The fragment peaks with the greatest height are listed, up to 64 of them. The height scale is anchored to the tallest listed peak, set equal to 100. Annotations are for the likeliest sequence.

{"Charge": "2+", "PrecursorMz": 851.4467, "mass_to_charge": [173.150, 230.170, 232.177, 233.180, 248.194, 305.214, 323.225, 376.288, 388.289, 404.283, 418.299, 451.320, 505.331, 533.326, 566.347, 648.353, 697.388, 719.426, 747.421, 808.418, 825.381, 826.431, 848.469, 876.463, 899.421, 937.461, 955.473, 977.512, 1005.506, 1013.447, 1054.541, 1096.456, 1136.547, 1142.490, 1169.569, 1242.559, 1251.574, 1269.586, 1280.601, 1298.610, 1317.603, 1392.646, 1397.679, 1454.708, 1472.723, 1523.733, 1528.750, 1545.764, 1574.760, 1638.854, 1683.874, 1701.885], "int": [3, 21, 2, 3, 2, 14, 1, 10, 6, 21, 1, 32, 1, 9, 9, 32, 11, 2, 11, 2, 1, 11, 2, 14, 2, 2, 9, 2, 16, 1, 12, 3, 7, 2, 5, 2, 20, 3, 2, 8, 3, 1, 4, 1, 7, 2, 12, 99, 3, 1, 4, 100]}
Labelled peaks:
- y1 +K(tmtpro), 451.320
- y2 +D, 566.347
- y3 +M, 697.388
- y4 +E, 826.431
- y5 +E, 955.473
- y6 +V, 1054.541
- y7 +D, 1169.569
- y8 +E, 1298.610
- b1 +(tmtpro)-V, 404.283
- b2 +E, 533.326
- b3 +D, 648.353
- b4 +V, 747.421
- b5 +E, 876.463
- b6 +E, 1005.506
- b7 +M, 1136.547
- b8 +D, 1251.574
- y4-H2O, 808.418
- y5-H2O, 937.461
- y8-H2O, 1280.601
- a1, 376.288
- a2, 505.331
- a4, 719.426
- a5, 848.469
- a6, 977.512
- prec, 1701.885
- cleaved tag, 305.214
Candidate sequences:
  (tmtpro)-VEDVEEMDK(tmtpro)	secure, 99%
Modified residues: a TMTpro tag on the N-terminus and a TMTpro tag on K9
Formula: C60[13C]14H122N12[15N]4O26S
Share of listed intensity explained: 66%
Source protein: Alpha-1,4 glucan phosphorylase (PYGM, A0A9F5J0H7)
Species: Python bivittatus
Order taken from the database: none

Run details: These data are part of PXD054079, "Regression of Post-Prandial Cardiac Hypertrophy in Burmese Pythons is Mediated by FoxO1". Taxon: Python bivittatus. Experimental condition: material: heart ventricle tissue; mixed: pooled feeding timepoints (TMT multiplex). Enzyme: trypsin. Note that the instrument was Q Exactive HF-X. Charge deconvolution was applied to those fragments whose charge was readable.